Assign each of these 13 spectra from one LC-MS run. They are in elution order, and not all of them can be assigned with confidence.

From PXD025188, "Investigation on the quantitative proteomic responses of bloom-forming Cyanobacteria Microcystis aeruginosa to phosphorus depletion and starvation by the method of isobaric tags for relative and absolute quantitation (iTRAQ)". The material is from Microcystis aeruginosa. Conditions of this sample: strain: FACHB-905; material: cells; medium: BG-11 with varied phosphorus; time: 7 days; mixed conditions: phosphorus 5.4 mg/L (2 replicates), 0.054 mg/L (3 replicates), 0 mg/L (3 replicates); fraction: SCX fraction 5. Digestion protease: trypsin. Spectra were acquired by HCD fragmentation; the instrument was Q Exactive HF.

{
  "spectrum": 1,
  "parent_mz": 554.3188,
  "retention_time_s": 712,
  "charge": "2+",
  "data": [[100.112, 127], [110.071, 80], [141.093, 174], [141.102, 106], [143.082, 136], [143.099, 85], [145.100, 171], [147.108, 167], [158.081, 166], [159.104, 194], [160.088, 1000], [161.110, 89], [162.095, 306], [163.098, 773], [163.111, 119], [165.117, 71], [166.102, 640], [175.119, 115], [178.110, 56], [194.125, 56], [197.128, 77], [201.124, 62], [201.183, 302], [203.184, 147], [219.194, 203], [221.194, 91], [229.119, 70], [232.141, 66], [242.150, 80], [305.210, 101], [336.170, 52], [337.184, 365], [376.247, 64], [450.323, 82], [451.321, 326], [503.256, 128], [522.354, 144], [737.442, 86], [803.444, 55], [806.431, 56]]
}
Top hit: AAVESQAK[iTRAQ8plex] - 80%
What each peak is:
- 451.321: y_1
- 522.354: y_2
- 737.442: y_4
- 143.082: b_2
- 242.150: b_3
- 305.210: cleaved tag

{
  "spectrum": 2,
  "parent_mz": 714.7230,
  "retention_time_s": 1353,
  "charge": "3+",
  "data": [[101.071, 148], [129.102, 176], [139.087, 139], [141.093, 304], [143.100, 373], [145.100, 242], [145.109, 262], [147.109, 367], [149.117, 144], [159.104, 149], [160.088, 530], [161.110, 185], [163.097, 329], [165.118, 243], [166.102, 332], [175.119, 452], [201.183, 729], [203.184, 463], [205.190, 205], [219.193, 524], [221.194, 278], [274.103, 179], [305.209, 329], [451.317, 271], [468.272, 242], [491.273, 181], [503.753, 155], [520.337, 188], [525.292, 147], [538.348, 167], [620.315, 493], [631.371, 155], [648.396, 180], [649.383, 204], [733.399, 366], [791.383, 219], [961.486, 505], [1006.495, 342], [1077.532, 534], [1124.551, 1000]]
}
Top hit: [iTRAQ8plex]-GEEITDGAIEGVQSK[iTRAQ8plex] isolated at M+1 - 99%
Elemental formula: C77[13C]14H153N23[15N]2O33
Monoisotopic mass: 2140.1473 Da
Intensity explained: 29%
From protein: Ornithine carbamoyltransferase (argF, B0JGG6)
Species: Microcystis aeruginosa
What each peak is:
- 451.317: y_1
- 538.348: y_2
- 491.273: b_2
- 620.315: b_3
- 733.399: b_4
- 1006.495: b_7
- 1077.532: b_8
- 520.337: y_2-H2O
- 648.396: y_3-H2O
- 649.383: y_3-NH3
- 274.103: TDG internal
- 101.071: immonium Q
- 305.209: cleaved tag

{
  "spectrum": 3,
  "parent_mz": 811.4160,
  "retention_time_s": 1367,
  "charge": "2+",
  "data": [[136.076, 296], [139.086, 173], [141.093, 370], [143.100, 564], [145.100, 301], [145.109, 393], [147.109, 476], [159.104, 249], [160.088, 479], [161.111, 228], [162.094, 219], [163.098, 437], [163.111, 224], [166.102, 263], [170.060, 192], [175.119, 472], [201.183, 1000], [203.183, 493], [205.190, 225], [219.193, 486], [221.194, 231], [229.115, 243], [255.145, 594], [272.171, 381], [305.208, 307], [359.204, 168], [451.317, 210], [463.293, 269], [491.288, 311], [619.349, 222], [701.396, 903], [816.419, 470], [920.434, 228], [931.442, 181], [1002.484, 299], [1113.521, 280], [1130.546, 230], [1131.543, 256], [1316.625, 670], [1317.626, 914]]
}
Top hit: [iTRAQ8plex]-WQADDLQTSPR isolated at M+1 - 99%
Elemental formula: C63[13C]7H109N20[15N]O23
Monoisotopic mass: 1619.8210 Da
Intensity explained: 35%
From protein: Collagen-like protein (MAE_28060, B0JJI6)
Species: Microcystis aeruginosa
What each peak is:
- 175.119: y_1
- 272.171: y_2
- 359.204: y_3
- 701.396: y_6
- 816.419: y_7
- 931.442: y_8
- 1002.484: y_9
- 1130.546: y_10
- 491.288: b_1
- 619.349: b_2
- 920.434: b_5
- 255.145: y_2-NH3
- 1113.521: y_10-NH3
- 463.293: a_1
- 1131.543: y_10 13C

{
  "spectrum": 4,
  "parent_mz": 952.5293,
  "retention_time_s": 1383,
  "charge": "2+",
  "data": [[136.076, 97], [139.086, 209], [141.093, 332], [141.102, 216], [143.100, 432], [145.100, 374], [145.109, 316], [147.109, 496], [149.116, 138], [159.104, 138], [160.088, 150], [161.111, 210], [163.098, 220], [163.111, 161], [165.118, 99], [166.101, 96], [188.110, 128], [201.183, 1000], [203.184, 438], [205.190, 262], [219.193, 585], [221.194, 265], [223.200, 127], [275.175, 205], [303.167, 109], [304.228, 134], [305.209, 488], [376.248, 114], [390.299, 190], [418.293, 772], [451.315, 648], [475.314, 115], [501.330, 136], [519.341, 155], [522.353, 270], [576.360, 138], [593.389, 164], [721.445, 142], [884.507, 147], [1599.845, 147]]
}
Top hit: [iTRAQ8plex]-ITGPC[Carbamidomethyl]SVYGAAAK[iTRAQ8plex] isolated at M+1 - 99%
Elemental formula: C70[13C]14H139N21[15N]2O24S
Monoisotopic mass: 1902.0494 Da
Intensity explained: 32%
From protein: histidinol dehydrogenase (hisD, B0JFW3)
Species: Microcystis aeruginosa
What each peak is:
- 451.315: y_1
- 522.353: y_2
- 593.389: y_3
- 721.445: y_5
- 884.507: y_6
- 418.293: b_1
- 519.341: b_2
- 576.360: b_3
- 501.330: b_2-H2O
- 390.299: a_1
- 136.076: immonium Y
- 305.209: cleaved tag

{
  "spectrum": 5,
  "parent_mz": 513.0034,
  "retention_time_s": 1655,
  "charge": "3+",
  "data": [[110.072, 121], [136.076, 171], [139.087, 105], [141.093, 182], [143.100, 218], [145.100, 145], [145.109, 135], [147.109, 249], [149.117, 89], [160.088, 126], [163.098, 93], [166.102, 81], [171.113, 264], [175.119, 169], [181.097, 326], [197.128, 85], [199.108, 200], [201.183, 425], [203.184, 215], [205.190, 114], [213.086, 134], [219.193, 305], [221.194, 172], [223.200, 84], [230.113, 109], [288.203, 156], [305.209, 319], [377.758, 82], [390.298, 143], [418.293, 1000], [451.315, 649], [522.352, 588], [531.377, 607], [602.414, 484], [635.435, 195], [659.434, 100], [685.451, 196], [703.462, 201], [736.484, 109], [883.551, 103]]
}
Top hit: [iTRAQ8plex]-ILATPTLAK[iTRAQ8plex] isolated at M+1 - 99%
Elemental formula: C57[13C]14H126N16[15N]2O18
Monoisotopic mass: 1534.9908 Da
Intensity explained: 58%
From protein: Circadian clock oscillator protein KaiB (kaiB, B0JLH2)
Species: Microcystis aeruginosa
What each peak is:
- 451.315: y_1
- 522.352: y_2
- 635.435: y_3
- 736.484: y_4
- 418.293: b_1
- 531.377: b_2
- 602.414: b_3
- 703.462: b_4
- 685.451: b_4-H2O
- 883.551: b_6-H2O
- 390.298: a_1
- 171.113: TP-CO internal
- 181.097: TP-H2O internal
- 199.108: TP internal
- 305.209: cleaved tag

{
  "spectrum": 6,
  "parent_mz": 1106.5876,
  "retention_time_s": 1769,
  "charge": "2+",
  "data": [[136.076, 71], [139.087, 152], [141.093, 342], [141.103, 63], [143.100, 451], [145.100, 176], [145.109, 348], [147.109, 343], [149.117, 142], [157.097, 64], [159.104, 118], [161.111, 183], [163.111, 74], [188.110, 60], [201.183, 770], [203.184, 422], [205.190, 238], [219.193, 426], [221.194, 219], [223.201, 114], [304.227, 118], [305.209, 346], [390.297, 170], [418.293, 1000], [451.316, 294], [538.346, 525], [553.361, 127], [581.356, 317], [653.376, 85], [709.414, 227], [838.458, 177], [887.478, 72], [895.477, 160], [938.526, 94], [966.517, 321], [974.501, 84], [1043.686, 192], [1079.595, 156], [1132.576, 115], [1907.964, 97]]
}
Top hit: [iTRAQ8plex]-LYQEGAISASSFDSK[iTRAQ8plex] isolated at M+1 - 99%
Elemental formula: C84[13C]14H155N23[15N]2O32
Monoisotopic mass: 2210.1680 Da
Intensity explained: 45%
From protein: ABC-transporter DevB family protein (MAE_21220, B0JFT9)
Species: Microcystis aeruginosa
What each peak is:
- 451.316: y_1
- 538.346: y_2
- 653.376: y_3
- 887.478: y_5
- 974.501: y_6
- 1132.576: y_8
- 418.293: b_1
- 581.356: b_2
- 709.414: b_3
- 838.458: b_4
- 895.477: b_5
- 966.517: b_6
- 1079.595: b_7
- 390.297: a_1
- 553.361: a_2
- 136.076: immonium Y
- 305.209: cleaved tag

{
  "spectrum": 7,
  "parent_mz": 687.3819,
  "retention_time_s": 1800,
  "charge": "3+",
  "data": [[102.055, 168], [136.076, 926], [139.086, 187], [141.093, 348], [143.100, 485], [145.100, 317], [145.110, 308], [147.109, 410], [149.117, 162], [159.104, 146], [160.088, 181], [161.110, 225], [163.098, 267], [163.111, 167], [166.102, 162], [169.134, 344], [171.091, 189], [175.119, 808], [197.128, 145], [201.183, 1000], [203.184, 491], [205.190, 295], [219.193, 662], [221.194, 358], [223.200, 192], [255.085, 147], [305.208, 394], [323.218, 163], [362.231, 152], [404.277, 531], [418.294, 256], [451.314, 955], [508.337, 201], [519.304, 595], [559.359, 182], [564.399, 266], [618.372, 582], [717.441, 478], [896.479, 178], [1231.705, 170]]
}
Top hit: [iTRAQ8plex]-VDVVYSPVGC[Carbamidomethyl]DLK[iTRAQ8plex] isolated at M+1 - 99%
Elemental formula: C78[13C]14H151N21[15N]2O27S
Monoisotopic mass: 2058.1281 Da
Intensity explained: 35%
From protein: Hydrogenase subunit of the bidirectional hydrogenase (hoxY, B0JIQ8)
Species: Microcystis aeruginosa
What each peak is:
- 451.314: y_1
- 564.399: y_2
- 896.479: y_5
- 404.277: b_1
- 519.304: b_2
- 618.372: b_3
- 717.441: b_4
- 136.076: immonium Y
- 305.208: cleaved tag

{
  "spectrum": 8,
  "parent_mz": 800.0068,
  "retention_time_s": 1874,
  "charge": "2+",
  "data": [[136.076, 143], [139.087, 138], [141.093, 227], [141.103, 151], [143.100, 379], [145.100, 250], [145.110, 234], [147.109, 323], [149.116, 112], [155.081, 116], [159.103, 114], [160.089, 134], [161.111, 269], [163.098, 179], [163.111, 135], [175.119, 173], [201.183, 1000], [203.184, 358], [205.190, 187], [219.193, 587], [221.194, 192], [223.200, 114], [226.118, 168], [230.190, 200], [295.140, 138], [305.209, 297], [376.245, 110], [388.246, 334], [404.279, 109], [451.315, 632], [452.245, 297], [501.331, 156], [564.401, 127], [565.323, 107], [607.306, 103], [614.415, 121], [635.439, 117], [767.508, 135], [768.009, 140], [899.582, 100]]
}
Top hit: [iTRAQ8plex]-M[Oxidation]IISVVALK[iTRAQ8plex] isolated at M+1 - 60%
What each peak is:
- 451.315: y_1
- 564.401: y_2
- 635.439: y_3
- 452.245: b_1
- 565.323: b_2
- 501.331: b_2-CH4SO
- 614.415: b_3-CH4SO
- 899.582: b_6-CH4SO
- 767.508: precursor-CH4SO 2+
- 305.209: cleaved tag
- 768.009: precursor-CH4SO 2+ 13C

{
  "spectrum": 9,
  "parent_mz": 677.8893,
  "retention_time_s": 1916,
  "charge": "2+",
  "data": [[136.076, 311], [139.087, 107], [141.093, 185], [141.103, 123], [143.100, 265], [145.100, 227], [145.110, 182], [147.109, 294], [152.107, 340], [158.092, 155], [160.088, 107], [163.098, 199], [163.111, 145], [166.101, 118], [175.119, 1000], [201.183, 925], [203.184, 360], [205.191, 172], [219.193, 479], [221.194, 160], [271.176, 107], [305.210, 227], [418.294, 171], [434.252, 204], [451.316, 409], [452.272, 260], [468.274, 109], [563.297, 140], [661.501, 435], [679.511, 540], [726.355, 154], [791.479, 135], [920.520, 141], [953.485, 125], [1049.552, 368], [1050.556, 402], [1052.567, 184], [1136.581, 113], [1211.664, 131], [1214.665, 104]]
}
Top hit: [iTRAQ8plex]-EEYLNLIR isolated at M+1 - 99%
Elemental formula: C54[13C]7H100N15[15N]O18
Monoisotopic mass: 1352.7607 Da
Intensity explained: 34%
From protein: GTP cyclohydrolase 1 (folE, B0JNJ5)
Species: Microcystis aeruginosa
What each peak is:
- 175.119: y_1
- 791.479: y_6
- 920.520: y_7
- 434.252: b_1
- 563.297: b_2
- 726.355: b_3
- 953.485: b_5
- 158.092: y_1-NH3
- 271.176: y_2-NH3
- 1049.552: b_6-NH3
- 136.076: immonium Y
- 305.210: cleaved tag
- 1050.556: b_6-NH3 13C

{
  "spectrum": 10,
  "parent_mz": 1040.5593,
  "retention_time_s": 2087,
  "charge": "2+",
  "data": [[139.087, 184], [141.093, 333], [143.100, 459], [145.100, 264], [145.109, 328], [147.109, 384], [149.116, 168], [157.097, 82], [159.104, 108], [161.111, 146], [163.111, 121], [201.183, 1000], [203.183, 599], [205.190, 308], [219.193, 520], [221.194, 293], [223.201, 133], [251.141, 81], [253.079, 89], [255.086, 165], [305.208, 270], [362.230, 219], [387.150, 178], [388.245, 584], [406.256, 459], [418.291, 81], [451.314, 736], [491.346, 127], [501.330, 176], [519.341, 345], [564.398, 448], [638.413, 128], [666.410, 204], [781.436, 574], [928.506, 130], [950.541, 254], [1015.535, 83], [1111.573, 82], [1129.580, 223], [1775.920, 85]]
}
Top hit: [iTRAQ8plex]-TLFDFSNPSSDIK[iTRAQ8plex] isolated at M+1 - 99%
Elemental formula: C80[13C]14H147N21[15N]2O29
Monoisotopic mass: 2078.1145 Da
Intensity explained: 40%
From protein: NADH:ubiquinone oxidoreductase intermediate-associated protein 30 domain-containing protein (MAE_63100, B0JLD3)
Species: Microcystis aeruginosa
What each peak is:
- 451.314: y_1
- 564.398: y_2
- 950.541: y_6
- 406.256: b_1
- 519.341: b_2
- 666.410: b_3
- 781.436: b_4
- 928.506: b_5
- 1015.535: b_6
- 1129.580: b_7
- 501.330: b_2-H2O
- 1111.573: b_7-H2O
- 491.346: a_2
- 638.413: a_3
- 387.150: PSSD internal
- 305.208: cleaved tag

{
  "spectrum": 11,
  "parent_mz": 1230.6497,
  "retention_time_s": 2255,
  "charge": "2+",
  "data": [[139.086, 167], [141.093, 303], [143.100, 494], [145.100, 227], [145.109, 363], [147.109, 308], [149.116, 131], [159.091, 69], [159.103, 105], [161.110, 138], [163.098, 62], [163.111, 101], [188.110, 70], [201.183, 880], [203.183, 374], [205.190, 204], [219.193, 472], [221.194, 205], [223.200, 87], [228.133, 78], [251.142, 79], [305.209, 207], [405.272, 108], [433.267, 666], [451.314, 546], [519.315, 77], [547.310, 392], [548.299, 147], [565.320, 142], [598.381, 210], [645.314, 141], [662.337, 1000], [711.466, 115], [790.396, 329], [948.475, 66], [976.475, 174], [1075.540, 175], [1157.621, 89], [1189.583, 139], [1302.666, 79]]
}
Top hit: [iTRAQ8plex]-QNN[Deamidated]QWVNITSEELFK[iTRAQ8plex] isolated at M+1 - 90%
Elemental formula: C96[13C]14H171N27[15N]2O34
Monoisotopic mass: 2458.2954 Da
Intensity explained: 48%
From protein: Putative peroxiredoxin (MAE_62780, B0JLA1)
Species: Microcystis aeruginosa
What each peak is:
- 451.314: y_1
- 598.381: y_2
- 711.466: y_3
- 1157.621: y_7
- 433.267: b_1
- 547.310: b_2
- 662.337: b_3
- 790.396: b_4
- 976.475: b_5
- 1075.540: b_6
- 1189.583: b_7
- 1302.666: b_8
- 948.475: y_13-NH3 2+
- 645.314: b_3-NH3
- 405.272: a_1
- 519.315: a_2
- 228.133: NI internal
- 159.091: immonium W
- 305.209: cleaved tag

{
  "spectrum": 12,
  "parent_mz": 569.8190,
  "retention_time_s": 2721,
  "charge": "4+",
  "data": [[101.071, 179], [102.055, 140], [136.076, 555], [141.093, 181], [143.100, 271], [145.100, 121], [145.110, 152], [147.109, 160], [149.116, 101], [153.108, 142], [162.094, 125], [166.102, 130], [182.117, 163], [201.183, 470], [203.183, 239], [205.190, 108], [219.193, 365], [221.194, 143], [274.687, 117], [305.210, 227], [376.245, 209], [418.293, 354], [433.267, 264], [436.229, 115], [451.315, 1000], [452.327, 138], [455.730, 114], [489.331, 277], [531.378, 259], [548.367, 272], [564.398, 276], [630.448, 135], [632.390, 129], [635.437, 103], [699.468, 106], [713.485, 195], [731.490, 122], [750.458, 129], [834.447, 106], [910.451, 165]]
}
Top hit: [iTRAQ8plex]-QYDQALQFIDNALK[iTRAQ8plex] isolated at M+1 - 80%; or [iTRAQ8plex]-QYDQALQFIDN[Deamidated]ALK[iTRAQ8plex] - 10%
Deamidation and a 13C precursor both add about 1 Da.
From protein: Tetratricopeptide TPR_2 (MAE_53600, B0JYE4)
Species: Microcystis aeruginosa
What each peak is for the first candidate:
- 451.315: y_1
- 564.398: y_2
- 635.437: y_3
- 433.267: b_1
- 910.451: b_5
- 101.071: immonium Q
- 136.076: immonium Y
- 305.210: cleaved tag

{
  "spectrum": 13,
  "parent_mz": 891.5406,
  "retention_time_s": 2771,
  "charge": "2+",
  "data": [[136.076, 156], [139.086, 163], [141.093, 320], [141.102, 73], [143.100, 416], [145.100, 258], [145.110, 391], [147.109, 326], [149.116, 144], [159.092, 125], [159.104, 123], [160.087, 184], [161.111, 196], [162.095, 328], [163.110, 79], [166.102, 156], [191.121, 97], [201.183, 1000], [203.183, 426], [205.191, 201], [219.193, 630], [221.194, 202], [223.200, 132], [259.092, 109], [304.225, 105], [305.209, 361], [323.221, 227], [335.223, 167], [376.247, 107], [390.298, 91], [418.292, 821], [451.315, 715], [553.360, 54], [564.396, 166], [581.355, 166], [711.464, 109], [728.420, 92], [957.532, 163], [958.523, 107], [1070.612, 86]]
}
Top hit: [iTRAQ8plex]-LYFTQIFLK[iTRAQ8plex] isolated at M+1 - 99%
Elemental formula: C74[13C]14H137N17[15N]2O19
Monoisotopic mass: 1780.0749 Da
Intensity explained: 30%
From protein: Allergen V5/Tpx-1 related protein (MAE_26010, B0JIC5)
Species: Microcystis aeruginosa
What each peak is:
- 451.315: y_1
- 564.396: y_2
- 711.464: y_3
- 418.292: b_1
- 581.355: b_2
- 728.420: b_3
- 957.532: b_5
- 1070.612: b_6
- 390.298: a_1
- 553.360: a_2
- 136.076: immonium Y
- 305.209: cleaved tag